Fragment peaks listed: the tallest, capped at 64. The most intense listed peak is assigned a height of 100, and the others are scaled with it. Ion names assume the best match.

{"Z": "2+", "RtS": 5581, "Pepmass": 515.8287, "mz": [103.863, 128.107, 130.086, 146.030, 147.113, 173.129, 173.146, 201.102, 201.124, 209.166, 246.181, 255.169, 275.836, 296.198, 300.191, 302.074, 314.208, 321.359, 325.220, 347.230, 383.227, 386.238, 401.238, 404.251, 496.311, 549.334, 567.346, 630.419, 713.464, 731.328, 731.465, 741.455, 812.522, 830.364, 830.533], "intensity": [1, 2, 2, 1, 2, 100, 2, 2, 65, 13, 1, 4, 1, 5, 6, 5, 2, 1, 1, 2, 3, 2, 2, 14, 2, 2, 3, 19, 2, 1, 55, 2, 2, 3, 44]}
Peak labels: 147.113: y1 +K, 246.181: y2 +V, 347.230: y3 +T, 404.251: y4 +G, 630.419: y6 +IL, 731.465: y7 +T, 830.533: y8 +V, 201.124: b2 +SL, 300.191: b3 +V, 401.238: b4 +T, 130.086: y1-NH3, 386.238: y4-H2O, 812.522: y8-H2O, 383.227: b4-H2O, 496.311: b5-H2O, 173.129: a2, 296.198: int(LVT-H2O), 314.208: int(LVT)
Interpretation: SLVTILGTVK (very strong, 99%)
PTMs: none | Protein: Large ribosomal subunit protein uL3 (rplC, A0A3Q8CWZ4) | Organism: Liquorilactobacillus hordei | Measured neutral mass: 1029.643 Da | Stretches of unproven order: S1-L2

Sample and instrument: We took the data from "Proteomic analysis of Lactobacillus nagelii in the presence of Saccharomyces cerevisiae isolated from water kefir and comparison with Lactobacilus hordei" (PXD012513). Sample conditions: organism: Liquorilactobacillus hordei; strain: TMW 1.1822; material: whole culture cells; treatment: none (single culture); time: 10 hour; medium: water kefir medium. The proteins were cleaved with trypsin. The peptide ions were fragmented by HCD; the mass spectrometer was Q Exactive HF.